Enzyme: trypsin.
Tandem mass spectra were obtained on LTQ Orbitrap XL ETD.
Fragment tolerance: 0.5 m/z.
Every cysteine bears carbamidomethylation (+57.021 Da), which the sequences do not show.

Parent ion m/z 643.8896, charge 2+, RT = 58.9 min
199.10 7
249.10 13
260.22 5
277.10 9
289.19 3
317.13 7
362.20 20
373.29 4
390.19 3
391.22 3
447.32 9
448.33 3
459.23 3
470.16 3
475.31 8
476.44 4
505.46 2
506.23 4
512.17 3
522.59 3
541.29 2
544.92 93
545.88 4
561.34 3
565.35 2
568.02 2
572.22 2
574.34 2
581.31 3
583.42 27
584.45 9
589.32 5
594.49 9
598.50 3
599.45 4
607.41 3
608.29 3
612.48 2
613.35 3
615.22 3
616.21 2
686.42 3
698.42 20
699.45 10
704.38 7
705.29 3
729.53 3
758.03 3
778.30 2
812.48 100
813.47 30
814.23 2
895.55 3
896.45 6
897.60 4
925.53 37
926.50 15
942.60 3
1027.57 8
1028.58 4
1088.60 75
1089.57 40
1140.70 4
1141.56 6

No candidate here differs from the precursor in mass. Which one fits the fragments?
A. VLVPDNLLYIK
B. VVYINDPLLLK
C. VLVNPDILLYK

Option: B; peptide: VVYINDPLLLK. Tally of matched b and y ions: 4 for A, 16 for B and 2 for C.

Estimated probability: 99%
Ions assigned: 199.10 = b2 | 260.22 = y2 | 362.20 = b3 | 373.29 = y3 | 447.32 = a4 | 475.31 = b4 | 544.92 = y9(2+) | 561.34 = a5 | 565.35 = y5-H2O | 572.22 = b5-NH3 | 583.42 = y5 | 584.45 = y5 iso1 | 589.32 = b5 | 594.49 = y10(2+) | 686.42 = b6-H2O | 698.42 = y6 | 699.45 = y6 iso1 | 704.38 = b6 | 705.29 = b6 iso1 | 812.48 = y7 | 813.47 = y7 iso1 | 896.45 = b8-H2O | 925.53 = y8 | 926.50 = y8 iso1 | 1027.57 = b9 | 1028.58 = b9 iso1 | 1088.60 = y9 | 1089.57 = y9 iso1 | 1140.70 = b10